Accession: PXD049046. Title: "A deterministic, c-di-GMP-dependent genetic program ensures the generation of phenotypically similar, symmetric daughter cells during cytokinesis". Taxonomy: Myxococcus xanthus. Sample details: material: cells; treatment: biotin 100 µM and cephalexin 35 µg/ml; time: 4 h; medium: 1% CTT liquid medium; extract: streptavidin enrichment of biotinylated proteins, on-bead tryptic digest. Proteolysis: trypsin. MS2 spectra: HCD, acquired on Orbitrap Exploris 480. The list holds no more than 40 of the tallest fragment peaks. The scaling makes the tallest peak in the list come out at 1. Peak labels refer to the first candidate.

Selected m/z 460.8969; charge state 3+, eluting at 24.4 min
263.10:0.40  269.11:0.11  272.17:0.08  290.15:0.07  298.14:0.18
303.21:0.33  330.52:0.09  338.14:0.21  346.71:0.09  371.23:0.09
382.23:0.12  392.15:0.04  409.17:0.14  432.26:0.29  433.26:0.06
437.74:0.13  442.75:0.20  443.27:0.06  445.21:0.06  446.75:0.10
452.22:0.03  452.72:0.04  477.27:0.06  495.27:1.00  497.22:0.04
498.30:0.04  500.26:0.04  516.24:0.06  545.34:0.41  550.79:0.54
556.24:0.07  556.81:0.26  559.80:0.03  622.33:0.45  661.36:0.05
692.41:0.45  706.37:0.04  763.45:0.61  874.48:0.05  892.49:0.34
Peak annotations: 303.21 -> y(2), 432.26 -> y(3), 545.34 -> y(4), 692.41 -> y(5), 346.71 -> y(5)^2+, 763.45 -> y(6), 382.23 -> y(6)^2+, 892.49 -> y(7), 446.75 -> y(7)^2+, 495.27 -> y(8)^2+, 330.52 -> y(8)^3+, 559.80 -> y(9)^2+, 263.10 -> b(2), 392.15 -> b(3), 874.48 -> y(7)-18, 437.74 -> y(7)-18^2+, 550.79 -> y(9)-18^2+, 298.14 -> internal PEA, 371.23 -> internal IEK, 445.21 -> internal PEAF
Peptide: DFEPEAFIEKR
Confidence: very strong
Monoisotopic mass: 1379.6721 Da
Precursor mass error: -2.4 ppm
Explained intensity: 72%
Neutral mass: 1379.669 Da